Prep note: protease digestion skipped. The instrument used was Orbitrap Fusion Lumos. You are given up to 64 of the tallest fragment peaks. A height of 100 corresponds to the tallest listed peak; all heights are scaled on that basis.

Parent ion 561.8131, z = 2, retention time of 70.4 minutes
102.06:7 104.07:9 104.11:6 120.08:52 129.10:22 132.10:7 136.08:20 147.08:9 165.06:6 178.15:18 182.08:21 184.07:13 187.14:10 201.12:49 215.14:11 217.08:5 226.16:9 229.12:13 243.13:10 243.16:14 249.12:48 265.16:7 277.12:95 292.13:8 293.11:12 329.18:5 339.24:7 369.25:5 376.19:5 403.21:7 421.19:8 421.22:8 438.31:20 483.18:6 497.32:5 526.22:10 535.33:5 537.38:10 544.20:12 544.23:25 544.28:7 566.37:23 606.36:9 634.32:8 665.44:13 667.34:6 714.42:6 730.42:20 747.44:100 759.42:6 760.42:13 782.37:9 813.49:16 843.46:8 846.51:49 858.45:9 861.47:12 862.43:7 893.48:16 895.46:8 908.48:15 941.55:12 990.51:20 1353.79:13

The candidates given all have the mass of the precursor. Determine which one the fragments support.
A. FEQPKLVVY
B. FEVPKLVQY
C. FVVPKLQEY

B

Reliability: very high
Fragment annotation: 102.06: immonium E, 120.08: immonium F, 136.08: immonium Y, 182.08: y_1, 201.12: internal EV-CO, 226.16: internal PK, 229.12: internal EV, 249.12: a_2, 277.12: b_2, 292.13: y_2-H2O, 293.11: y_2-NH3, 339.24: internal PKL, 376.19: b_3, 438.31: internal VPKL, 566.37: internal PKLVQ, 714.42: b_6, 730.42: y_6-NH3, 747.44: y_6, 813.49: b_7, 846.51: y_7, 941.55: b_8